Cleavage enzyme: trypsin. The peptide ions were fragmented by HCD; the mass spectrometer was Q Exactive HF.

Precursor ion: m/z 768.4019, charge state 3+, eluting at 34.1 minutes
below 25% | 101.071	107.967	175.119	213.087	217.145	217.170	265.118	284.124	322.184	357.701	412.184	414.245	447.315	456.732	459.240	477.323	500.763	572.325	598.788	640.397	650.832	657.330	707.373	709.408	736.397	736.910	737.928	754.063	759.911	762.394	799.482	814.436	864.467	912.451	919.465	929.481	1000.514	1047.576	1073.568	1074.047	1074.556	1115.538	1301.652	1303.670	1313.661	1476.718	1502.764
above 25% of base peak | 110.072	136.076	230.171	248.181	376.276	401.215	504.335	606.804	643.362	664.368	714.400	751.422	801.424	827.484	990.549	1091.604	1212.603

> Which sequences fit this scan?
[TMT6plex]-GGDLAAIYTPDAQHC[Carbamidomethyl]QK[TMT6plex], 99%

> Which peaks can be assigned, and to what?
376.276 is y1; 504.335 is y2; 664.368 is y3; 801.424 is y4; 401.215 is y4^2+; 929.481 is y5; 1000.514 is y6; 500.763 is y6^2+; 1115.538 is y7; 1212.603 is y8; 606.804 is y8^2+; 1313.661 is y9; 657.330 is y9^2+; 1476.718 is y10; 459.240 is b3; 572.325 is b4; 643.362 is b5; 714.400 is b6; 827.484 is b7; 990.549 is b8; 1091.604 is b9; 1303.670 is b11; 1502.764 is b13; 912.451 is y5-17; 456.732 is y5-17^2+; 762.394 is prec-18^3+; 213.087 is int. PD; 265.118 is int. YT; 284.124 is int. PDA; 412.184 is int. PDAQ; 101.071 is imm Q; 110.072 is imm H; 136.076 is imm Y; 230.171 is intact tag

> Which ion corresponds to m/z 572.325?
What appears at m/z 572.325 is b4, namely the first 4 residues (GGDL), charge 1+.

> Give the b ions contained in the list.
b3, b4, b5, b6, b7, b8, b9, b11 and b13.